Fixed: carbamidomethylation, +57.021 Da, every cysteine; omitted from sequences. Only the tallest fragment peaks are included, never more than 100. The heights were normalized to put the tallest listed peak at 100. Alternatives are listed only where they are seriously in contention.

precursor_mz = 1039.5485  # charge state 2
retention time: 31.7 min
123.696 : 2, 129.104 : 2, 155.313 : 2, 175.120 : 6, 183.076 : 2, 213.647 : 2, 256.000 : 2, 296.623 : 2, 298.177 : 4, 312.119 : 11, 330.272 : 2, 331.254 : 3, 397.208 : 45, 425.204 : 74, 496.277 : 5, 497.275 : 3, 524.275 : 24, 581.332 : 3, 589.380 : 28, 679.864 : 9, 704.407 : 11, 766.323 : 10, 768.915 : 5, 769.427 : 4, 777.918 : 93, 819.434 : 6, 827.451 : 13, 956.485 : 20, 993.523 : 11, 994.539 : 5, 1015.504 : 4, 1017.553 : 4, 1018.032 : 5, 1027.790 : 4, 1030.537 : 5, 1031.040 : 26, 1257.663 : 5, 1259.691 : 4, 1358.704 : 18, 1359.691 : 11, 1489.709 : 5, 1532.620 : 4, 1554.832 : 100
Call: (pyro)-QAEIVPVTTTVHDDKGTKR, 99%
Modified residues: cyclisation to pyroglutamate on the N-terminus
Chemical formula: C89H148N26O31
Theoretical neutral mass: 2077.0804 Da
Precursor mass error: +1.0 ppm
Share of listed intensity explained: 85%
Bond coverage: 11 of 18
From protein: 3-ketoacyl-CoA thiolase, peroxisomal (ACAA1, P09110)
Location: 220-238
Protein's organism: Homo sapiens
Neutral mass: 2077.082 Da
Residues the ladder does not order: Q1-A2, P6-V7, T9-V11, K15-K18
Fragment ions: 175.12 -> y1; 183.08 -> b2; 298.18 -> internal PVT; 312.12 -> b3; 397.21 -> a4; 425.20 -> b4; 496.28 -> a5; 524.28 -> b5; 589.38 -> y5; 679.86 -> y12²⁺; 704.41 -> y6; 768.92 -> y14-H2O²⁺; 777.92 -> y14²⁺; 819.43 -> y7; 827.45 -> y15²⁺; 956.49 -> y8; 1030.54 -> p-H2O²⁺; 1031.04 -> p-NH3²⁺; 1257.66 -> y11; 1358.70 -> y12; 1489.71 -> b14; 1554.83 -> y14

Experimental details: Organism: Homo sapiens. Fragmentation was carried out by HCD.